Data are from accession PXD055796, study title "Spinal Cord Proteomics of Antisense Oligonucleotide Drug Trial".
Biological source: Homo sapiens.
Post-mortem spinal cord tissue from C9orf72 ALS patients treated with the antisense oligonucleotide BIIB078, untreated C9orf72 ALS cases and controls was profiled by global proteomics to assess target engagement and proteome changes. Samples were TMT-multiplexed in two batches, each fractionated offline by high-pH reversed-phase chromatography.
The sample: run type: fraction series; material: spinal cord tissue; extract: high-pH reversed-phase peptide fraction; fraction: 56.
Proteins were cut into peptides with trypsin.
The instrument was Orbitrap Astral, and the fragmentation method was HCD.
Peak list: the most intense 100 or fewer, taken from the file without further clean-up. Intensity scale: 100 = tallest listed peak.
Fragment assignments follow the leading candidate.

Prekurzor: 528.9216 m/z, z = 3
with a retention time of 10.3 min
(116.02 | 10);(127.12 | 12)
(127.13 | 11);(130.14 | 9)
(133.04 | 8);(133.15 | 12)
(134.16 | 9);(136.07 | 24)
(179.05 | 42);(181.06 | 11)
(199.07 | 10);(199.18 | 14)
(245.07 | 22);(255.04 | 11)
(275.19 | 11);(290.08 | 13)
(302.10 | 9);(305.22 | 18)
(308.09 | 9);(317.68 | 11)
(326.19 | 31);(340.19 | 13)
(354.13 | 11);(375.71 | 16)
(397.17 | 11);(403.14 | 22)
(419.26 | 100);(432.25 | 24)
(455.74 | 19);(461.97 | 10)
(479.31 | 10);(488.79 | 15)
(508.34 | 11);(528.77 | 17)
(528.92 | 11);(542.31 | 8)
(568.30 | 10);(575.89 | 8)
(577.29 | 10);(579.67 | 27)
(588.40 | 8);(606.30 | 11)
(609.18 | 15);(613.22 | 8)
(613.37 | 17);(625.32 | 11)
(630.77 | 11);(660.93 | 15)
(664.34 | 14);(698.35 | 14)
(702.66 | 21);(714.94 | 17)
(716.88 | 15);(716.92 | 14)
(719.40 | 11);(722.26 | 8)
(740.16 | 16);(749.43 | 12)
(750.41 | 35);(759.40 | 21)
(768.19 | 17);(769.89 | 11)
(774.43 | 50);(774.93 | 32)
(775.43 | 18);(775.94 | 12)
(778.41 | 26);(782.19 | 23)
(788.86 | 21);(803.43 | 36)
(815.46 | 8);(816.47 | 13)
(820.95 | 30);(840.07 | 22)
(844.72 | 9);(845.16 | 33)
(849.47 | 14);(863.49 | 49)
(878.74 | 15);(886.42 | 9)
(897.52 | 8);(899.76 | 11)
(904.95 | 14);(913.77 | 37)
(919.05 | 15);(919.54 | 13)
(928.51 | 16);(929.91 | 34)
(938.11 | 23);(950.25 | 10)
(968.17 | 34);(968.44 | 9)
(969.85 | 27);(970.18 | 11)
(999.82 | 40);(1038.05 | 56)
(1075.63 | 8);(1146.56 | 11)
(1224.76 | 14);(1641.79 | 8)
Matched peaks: 179.05 is y1 +C(+57.02); 308.09 is y2 +E; 609.18 is y5 +GED; 722.26 is y6 +L; 419.26 is b1 +(+304.21)-N; 750.41 is b4 +PYA; 863.49 is b5 +L; 290.08 is y2-H2O; 528.92 is prec^3+; 133.04 is Imm-C(cam); 136.07 is Imm-Y; 305.22 is whole tag; 127.12 is tag reporter; 127.13 is tag reporter; 130.14 is tag reporter; 133.15 is tag reporter; 134.16 is tag reporter
Proposed sequence: (+304.21)-NPYALLGEDEC(+57.02)
Assignment confidence: secure, 99%
Molecular formula: C62[13C]7H106N14[15N]2O24S | Explained intensity: 21% | Bond coverage: 6 of 10 | Measured neutral mass: 1583.743 Da